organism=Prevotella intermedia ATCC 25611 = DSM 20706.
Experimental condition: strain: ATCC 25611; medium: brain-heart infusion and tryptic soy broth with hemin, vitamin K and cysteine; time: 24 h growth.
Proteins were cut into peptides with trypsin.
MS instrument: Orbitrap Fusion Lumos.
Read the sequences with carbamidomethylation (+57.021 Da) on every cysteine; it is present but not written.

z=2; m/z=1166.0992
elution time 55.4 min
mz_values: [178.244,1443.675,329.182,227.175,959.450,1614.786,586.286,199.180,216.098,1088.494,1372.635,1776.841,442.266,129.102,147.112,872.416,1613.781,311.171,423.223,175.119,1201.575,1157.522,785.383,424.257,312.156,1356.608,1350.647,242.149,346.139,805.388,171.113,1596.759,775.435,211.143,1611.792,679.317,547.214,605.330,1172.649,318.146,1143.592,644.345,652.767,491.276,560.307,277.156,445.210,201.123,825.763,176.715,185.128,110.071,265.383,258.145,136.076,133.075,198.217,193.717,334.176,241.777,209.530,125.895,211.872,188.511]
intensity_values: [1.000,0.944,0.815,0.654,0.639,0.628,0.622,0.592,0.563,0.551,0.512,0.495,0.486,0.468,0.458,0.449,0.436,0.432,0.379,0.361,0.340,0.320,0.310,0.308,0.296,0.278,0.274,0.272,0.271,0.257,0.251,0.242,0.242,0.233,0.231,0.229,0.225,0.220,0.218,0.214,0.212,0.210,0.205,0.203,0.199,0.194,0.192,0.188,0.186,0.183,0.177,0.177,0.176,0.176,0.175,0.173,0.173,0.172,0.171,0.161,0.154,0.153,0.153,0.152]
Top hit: ILSQLYGIANGLESSAQYFEK
Confidence in the match: almost certain, 99%
Next best: -
Molecular formula: C106H163N25O34 | Calculated monoisotopic mass: 2330.1794 Da | Share of listed intensity explained: 63% | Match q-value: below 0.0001 | Neutral mass: 2330.184 Da
Fragment assignments:
mz,ion
1443.675,y13
329.182,internal LSQ
227.175,b2
959.450,y8
1614.786,y15 isotope
586.286,y4
199.180,a2
216.098,internal SQ
1088.494,y9
1372.635,y12
1776.841,y16
442.266,b4
129.102,y1-H2O
147.112,y1
872.416,y7
1613.781,y15
311.171,internal LSQ-H2O
423.223,y3
1201.575,y10
785.383,y6
424.257,b4-H2O
242.149,internal QL
171.113,internal GI
1596.759,y15-NH3
775.435,b7
277.156,internal LY
201.123,internal LS
185.128,internal IA
258.145,y2-H2O
136.076,imm. Y
334.176,internal LYG